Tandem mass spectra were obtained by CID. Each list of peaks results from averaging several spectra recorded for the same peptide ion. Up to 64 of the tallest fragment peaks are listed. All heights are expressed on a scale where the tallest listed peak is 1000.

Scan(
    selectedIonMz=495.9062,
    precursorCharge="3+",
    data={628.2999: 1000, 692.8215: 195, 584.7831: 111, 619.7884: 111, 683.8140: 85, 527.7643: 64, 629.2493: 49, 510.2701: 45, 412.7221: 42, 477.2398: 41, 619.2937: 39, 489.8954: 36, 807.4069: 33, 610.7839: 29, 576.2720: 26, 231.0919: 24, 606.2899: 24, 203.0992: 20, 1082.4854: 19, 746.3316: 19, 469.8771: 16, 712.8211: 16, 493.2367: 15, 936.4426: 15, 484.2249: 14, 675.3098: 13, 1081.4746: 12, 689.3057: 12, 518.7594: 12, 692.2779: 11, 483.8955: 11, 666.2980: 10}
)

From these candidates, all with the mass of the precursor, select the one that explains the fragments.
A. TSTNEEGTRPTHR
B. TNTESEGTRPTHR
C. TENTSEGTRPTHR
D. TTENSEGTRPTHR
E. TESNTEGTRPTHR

Selected: E, TESNTEGTRPTHR. Matched b and y ions stand at 4 for A, 4 for B, 6 for C, 5 for D and 8 for E.

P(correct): 0.99
Assigned peaks: 203.0992 (a2) | 231.0919 (b2) | 412.7221 (y7 2+) | 477.2398 (y8 2+) | 489.8954 (precursor-H2O 3+) | 493.2367 (y4-NH3) | 510.2701 (y4) | 518.7594 (y9-H2O 2+) | 527.7643 (y9 2+) | 576.2720 (y10-NH3 2+) | 584.7831 (y10 2+) | 619.2937 (y11-H2O 2+) | 619.7884 (y11-NH3 2+) | 628.2999 (y11 2+) | 683.8140 (y12-H2O 2+) | 692.8215 (y12 2+) | 807.4069 (y7-NH3) | 936.4426 (y8-NH3)